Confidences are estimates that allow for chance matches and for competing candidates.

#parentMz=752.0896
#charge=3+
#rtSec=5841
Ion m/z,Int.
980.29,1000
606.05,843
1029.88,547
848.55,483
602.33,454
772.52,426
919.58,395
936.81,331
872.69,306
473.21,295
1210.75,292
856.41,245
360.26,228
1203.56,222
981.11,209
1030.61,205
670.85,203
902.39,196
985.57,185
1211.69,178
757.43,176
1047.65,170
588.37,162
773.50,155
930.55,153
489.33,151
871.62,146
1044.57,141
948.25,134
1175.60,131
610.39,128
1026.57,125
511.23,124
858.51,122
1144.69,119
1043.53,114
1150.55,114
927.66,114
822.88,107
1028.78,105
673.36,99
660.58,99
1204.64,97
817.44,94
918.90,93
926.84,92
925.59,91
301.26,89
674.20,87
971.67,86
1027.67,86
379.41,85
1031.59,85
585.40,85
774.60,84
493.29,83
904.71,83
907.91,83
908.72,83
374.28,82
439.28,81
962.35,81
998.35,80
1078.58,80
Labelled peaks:
m/z 374.28: y3
m/z 489.33: y4
m/z 493.29: b6-H2O or y9(2+)
m/z 511.23: b6
m/z 588.37: y5
m/z 606.05: y11(2+)
m/z 610.39: b7
m/z 757.43: b8
m/z 772.52: y7
m/z 773.50: y7 13C
m/z 822.88: y15(2+)
m/z 856.41: b9
m/z 871.62: y8
m/z 872.69: y16(2+)
m/z 936.81: y18(2+)
m/z 980.29: y19(2+)
m/z 985.57: y9
m/z 1026.57: b11-H2O
m/z 1027.67: b11-H2O 13C
m/z 1029.88: y20(2+)
m/z 1044.57: b11
m/z 1078.58: y21(2+)
m/z 1210.75: y11
m/z 1211.69: y11 13C
Candidates, best first:
- VPVSGAVM(+15.99)VSTPQNVALVDVKK, 99%
Mass error: +3.0 ppm
Backbone bonds with an ion: 15 of 21
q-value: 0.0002
Protein match: Iron-sulfur cluster carrier protein (B9G79_13010, A0A1Z3NAG7)
Protein positions: 149-170
Species: Bdellovibrio bacteriovorus
Precursor neutral mass: 2253.247 Da
Order not fixed by the main ion series: G5-A6, S10-T11, P12-Q13, A16-L17, V20-K22

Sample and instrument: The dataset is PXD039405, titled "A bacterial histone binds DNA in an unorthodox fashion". Recorded for this sample: organism: Bdellovibrio bacteriovorus; material: cells; extract: sucrose gradient top fraction (soluble cytosolic proteins); method: LTQ Orbitrap Velos, CID, 120 min stepped gradient. The protease here was trypsin. The peptide ions were fragmented by CID. Fragments were measured at unit resolution, so match them within 0.5 m/z.